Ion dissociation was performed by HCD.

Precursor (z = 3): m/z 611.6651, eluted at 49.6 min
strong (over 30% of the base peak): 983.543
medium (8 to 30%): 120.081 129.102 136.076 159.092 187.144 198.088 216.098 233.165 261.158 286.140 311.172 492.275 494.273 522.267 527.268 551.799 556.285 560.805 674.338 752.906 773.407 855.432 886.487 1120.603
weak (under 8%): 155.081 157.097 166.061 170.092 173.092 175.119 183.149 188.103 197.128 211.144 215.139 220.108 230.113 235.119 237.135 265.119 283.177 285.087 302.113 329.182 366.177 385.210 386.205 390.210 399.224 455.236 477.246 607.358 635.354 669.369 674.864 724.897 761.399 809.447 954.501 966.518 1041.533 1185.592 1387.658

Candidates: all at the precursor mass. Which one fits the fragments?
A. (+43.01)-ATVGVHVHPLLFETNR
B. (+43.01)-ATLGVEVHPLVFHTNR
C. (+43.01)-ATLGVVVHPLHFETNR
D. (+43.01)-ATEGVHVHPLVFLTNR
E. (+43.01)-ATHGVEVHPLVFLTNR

Best fit: B
The b and y ions that match come to 4 for A, 16 for B, 8 for C, 4 for D and 4 for E.

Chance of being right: 99%
Peak labels: [(120.08, "immonium F"), (129.10, "GV-CO internal"), (157.10, "GV internal"), (175.12, "y1"), (183.15, "PL-CO internal"), (187.14, "TL-CO internal"), (188.10, "a2"), (197.13, "TL-H2O internal"), (198.09, "b2-H2O"), (211.14, "PL internal"), (215.14, "TL internal"), (216.10, "b2"), (235.12, "HP internal"), (237.14, "VH internal"), (286.14, "GVE internal"), (311.17, "b3-H2O"), (329.18, "b3"), (366.18, "EVH internal"), (385.21, "GVEV internal"), (386.21, "b4"), (390.21, "y3"), (399.22, "LGVE internal"), (492.28, "y8^2"), (527.27, "y4"), (551.80, "y9-H2O^2"), (560.81, "y9^2"), (674.34, "y5"), (674.86, "y11^2"), (752.91, "y13^2"), (773.41, "y6"), (809.45, "y14^2"), (886.49, "y7"), (966.52, "y8-NH3"), (983.54, "y8"), (1120.60, "y9")]
Another precursor seems to contribute: FLWDSGSSVGEITGHNK, 3+, precursor 611.97. Ions: b2 261.16, y4 455.24, y5 556.29, y6 669.37, y8 855.43, y9 954.50, y10 1041.53, y12 1185.59